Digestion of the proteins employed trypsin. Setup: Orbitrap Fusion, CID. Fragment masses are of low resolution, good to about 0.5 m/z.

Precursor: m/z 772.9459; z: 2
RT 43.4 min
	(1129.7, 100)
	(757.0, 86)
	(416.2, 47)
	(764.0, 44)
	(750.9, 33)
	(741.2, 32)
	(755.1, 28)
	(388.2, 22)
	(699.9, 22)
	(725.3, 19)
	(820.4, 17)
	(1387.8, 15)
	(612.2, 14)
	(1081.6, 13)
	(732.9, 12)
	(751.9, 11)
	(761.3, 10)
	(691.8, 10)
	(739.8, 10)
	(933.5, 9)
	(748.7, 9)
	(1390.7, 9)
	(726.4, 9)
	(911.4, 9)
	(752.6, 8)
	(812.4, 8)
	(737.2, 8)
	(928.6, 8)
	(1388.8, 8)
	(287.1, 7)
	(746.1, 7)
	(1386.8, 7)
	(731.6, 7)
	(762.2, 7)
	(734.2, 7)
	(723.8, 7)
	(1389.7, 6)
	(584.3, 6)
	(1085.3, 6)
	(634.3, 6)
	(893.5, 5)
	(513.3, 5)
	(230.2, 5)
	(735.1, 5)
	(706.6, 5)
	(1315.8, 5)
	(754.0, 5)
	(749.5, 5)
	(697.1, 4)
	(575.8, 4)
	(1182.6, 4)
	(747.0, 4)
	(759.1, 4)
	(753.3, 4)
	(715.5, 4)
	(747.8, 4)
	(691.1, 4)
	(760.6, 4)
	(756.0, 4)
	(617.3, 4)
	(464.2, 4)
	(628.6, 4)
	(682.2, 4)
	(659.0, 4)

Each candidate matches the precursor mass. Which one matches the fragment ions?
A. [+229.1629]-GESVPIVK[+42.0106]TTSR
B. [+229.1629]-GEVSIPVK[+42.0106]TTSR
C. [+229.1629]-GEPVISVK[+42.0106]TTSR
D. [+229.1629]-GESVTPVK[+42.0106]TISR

Option C, [+229.1629]-GEPVISVK[+42.0106]TTSR. Number of matched b and y ions: 11 for A, 11 for B, 15 for C and 3 for D.

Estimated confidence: confident
Identified fragments:
m/z 1129.7: y10+
m/z 416.2: b2+
m/z 764.0: precursor-H2O++
m/z 388.2: a2+
m/z 725.3: b5+
m/z 820.4: y7+
m/z 612.2: b4+
m/z 1081.6: b8+
m/z 933.5: y8+
m/z 726.4: b5+ isotope
m/z 911.4: b7+
m/z 812.4: b6+
m/z 287.1: b1+
m/z 584.3: a4+
m/z 634.3: y5+
m/z 893.5: b7-H2O+
m/z 513.3: b3+
m/z 1182.6: b9+
m/z 715.5: y6-H2O+
m/z 617.3: y5-NH3+
m/z 464.2: y4+